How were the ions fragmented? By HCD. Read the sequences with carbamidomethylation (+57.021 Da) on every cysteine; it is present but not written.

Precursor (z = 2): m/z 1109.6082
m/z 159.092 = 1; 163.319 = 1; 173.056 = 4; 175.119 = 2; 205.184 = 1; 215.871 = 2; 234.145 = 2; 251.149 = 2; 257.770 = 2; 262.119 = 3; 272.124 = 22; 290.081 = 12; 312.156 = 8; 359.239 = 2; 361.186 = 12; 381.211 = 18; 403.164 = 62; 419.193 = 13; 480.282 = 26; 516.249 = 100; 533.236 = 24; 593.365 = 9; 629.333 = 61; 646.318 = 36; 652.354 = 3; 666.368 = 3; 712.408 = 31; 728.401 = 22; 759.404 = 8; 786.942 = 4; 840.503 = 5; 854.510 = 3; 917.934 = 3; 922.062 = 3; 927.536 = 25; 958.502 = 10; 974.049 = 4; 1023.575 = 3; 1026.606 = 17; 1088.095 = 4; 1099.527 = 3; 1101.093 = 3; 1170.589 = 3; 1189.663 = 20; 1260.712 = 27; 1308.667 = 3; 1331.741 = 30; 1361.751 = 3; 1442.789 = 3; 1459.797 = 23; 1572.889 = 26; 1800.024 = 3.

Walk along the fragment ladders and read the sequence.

The precursor has m/z 1109.6082 and charge 2+, which gives a neutral mass of 2217.202 Da.

y ions in order from the C-terminus, measured from water plus a proton (19.018):
y1 175.119: +156.101 = R
y3 359.239: +184.120 = maybe A + L/I; order not shown
y? 712.408: +353.169 = residues not identified by this step
y? 840.503: +128.095 = K
y? 927.536: +87.033 = S
y? 1026.606: +99.070 = V
y? 1189.663: +163.057 = Y
y? 1260.712: +71.049 = A
y? 1331.741: +71.029 = A
y? 1459.797: +128.056 = Q
y? 1572.889: +113.092 = L/I
y? 1800.024: +227.135 = maybe A + R, or L/I + N, or Q + V; order not shown
Delta mass, final y ion to intact peptide (MH+): 418.19 = residues not identified by this step

The b ladder begins at 1.007 (a proton) and is read from the N-terminus:
b? 173.056: +172.049 = maybe D + G; order not shown
b? 272.124: +99.068 = V
b? 419.193: +147.069 = F
b? 533.236: +114.043 = N
b? 646.318: +113.082 = L/I
b? 759.404: +113.086 = L/I
b? 958.502: +199.098 = maybe A + Q; order not shown

From these steps alone: <gap 172.049>VFNLLQAAYVSK<gap 353.169><gap 184.120>R. I and L are not distinguished.

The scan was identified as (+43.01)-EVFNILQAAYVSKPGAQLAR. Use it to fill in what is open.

172.049: (+43.01)-E, 172.048 by calculation
353.169: PGAQ, 353.170 by calculation
184.120: LA, 184.121 by calculation
Peptide mass: 2217.191 Da (calculated).

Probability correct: 90%
Assignments:
b1: 173.056
y1: 175.119
int FN: 262.119
b2: 272.124
y3: 359.239
int VFN: 361.186
b3: 419.193
b4: 533.236
b5: 646.318
y13^2: 666.368
y7: 712.408
b6: 759.404
y15^2: 786.942
y8: 840.503
y9: 927.536
b8: 958.502
y18^2: 974.049
y19^2: 1023.575
y10: 1026.606
parent-NH3^2: 1101.093
y11: 1189.663
y12: 1260.712
y13: 1331.741
y14-NH3: 1442.789
y14: 1459.797
y15: 1572.889
y17: 1800.024